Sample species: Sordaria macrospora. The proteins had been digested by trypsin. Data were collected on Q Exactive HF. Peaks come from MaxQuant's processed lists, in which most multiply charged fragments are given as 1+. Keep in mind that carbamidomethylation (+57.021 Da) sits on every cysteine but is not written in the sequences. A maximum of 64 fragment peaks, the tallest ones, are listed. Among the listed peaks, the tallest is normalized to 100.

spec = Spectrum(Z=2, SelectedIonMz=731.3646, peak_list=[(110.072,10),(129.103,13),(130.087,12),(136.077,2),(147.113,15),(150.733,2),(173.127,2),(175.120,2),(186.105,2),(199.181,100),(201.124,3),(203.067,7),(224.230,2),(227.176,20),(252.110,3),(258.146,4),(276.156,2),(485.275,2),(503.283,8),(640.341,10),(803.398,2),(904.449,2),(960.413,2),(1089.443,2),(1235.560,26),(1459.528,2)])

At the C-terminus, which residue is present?
Lysine, written K.

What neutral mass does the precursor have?
With 1.00728 as the proton mass, (m/z − 1.00728) × 2 = 1460.715 Da.

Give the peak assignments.
147.113 y(1) +K | 276.156 y(2) +E | 503.283 y(4) +NL | 640.341 y(5) +H | 803.398 y(6) +Y | 904.449 y(7) +T | 1235.560 y(10) +SDE | 227.176 b(2) +LI | 129.103 y(1)-H2O | 130.087 y(1)-NH3 | 258.146 y(2)-H2O | 485.275 y(4)-H2O | 199.181 a(2) | 173.127 int(IS-CO) | 201.124 int(IS) | 203.067 int(SD) | 252.110 int(HN) | 110.072 Imm-H | 136.077 Imm-Y

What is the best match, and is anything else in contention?
LISDETYHNLEK
Match confidence: firm

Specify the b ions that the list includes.
b2.

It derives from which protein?
Probable acetate kinase (SMACR_04303, A0A8S8ZY34), residues 134 to 145.

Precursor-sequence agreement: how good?
We calculate m/z 731.3646, so the error is -0.1 ppm.